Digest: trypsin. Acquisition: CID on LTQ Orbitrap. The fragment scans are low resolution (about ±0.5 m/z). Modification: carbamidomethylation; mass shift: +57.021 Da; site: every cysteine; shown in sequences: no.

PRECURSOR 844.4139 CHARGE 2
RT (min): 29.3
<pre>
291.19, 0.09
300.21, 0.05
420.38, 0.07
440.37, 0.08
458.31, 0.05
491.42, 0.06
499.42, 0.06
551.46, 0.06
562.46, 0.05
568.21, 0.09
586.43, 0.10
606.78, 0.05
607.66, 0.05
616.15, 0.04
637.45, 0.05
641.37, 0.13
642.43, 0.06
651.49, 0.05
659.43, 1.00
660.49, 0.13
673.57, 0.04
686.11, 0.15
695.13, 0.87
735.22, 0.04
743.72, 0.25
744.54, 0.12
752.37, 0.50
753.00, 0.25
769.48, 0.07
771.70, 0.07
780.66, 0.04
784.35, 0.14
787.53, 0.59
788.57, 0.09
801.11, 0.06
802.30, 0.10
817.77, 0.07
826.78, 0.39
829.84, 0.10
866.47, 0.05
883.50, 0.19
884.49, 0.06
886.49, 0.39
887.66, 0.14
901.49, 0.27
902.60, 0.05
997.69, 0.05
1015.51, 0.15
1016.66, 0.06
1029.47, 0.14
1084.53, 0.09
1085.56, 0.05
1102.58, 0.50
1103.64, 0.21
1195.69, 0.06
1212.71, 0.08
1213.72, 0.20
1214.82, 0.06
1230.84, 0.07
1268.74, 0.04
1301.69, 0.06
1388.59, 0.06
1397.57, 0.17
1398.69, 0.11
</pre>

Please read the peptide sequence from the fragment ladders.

The precursor ion (m/z 844.4139, charge 2+) has a neutral mass of 1686.813 Da.

The y ladder begins at 19.018 (water plus a proton) and is read from the C-terminus:
y? 291.19: +272.17 = an unread stretch
y? 420.38: +129.19 = E
y? 491.42: +71.04 = A
y? 562.46: +71.04 = A
y? 659.43: +96.97 = P
y? 787.53: +128.10 = K/Q
y? 886.49: +98.96 = V
y? 1015.51: +129.02 = E
y? 1102.58: +87.07 = S
y? 1301.69: +199.11 = a gap consistent with A + K/Q
y? 1388.59: +86.90 = S
Interval from the last y ion to the full peptide (MH+): 299.23 = a gap consistent with L/I + W

Series: b; read from: N-terminus; start: a proton (1.007):
b? 300.21: +299.20 = a gap consistent with L/I + W
b? 458.31: +158.10 = a gap consistent with A + S, or G + T
b? 586.43: +128.12 = K/Q
b? 802.30: +215.87 = a gap consistent with D + T, or E + S
b? 901.49: +99.19 = V
b? 1029.47: +127.98 = K/Q
b? 1268.74: +239.27 = an unread stretch
b? 1397.57: +128.83 = E
From: last b ion; to: whole peptide (MH+ - H2O); difference: 272.24 = an unread stretch

From b 458.31, y 1301.69 and the neutral mass: 71.17 = A

Reading, N- to C-terminus: <gap 299.20>SA(K/Q)SEV(K/Q)PAAE<gap 272.17> (unresolved stretches are given as masses).

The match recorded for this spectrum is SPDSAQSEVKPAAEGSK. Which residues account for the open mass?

The gap of 299.20 is SPD, calculated 299.112.
The gap of 272.17 is GSK, calculated 272.148.
The whole peptide comes to 1686.806 Da, against 1686.813 measured.

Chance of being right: 99%
What each peak is: 291.19: y3 | 300.21: b3 | 420.38: y4 | 440.37: b5-H2O | 458.31: b5 | 491.42: y5 | 562.46: y6 | 568.21: b6-H2O | 586.43: b6 | 641.37: y7-H2O | 642.43: y7-H2O M+1 | 651.49: y13++ | 659.43: y7 | 660.49: y7 M+1 | 686.11: y14-H2O++ | 695.13: y14++ | 752.37: y15++ | 769.48: y8-H2O | 784.35: b8-H2O | 787.53: y8 | 788.57: y8 M+1 | 801.11: y16++ | 802.30: b8 | 883.50: b9-H2O | 886.49: y9 | 887.66: y9 M+1 | 901.49: b9 | 902.60: b9 M+1 | 1015.51: y10 | 1016.66: y10 M+1 | 1029.47: b10 | 1084.53: y11-H2O | 1102.58: y11 | 1103.64: y11 M+1 | 1212.71: y12-H2O | 1213.72: y12-NH3 | 1214.82: y12-NH3 M+1 | 1268.74: b13 | 1301.69: y13 | 1388.59: y14 | 1397.57: b14 | 1398.69: b14 M+1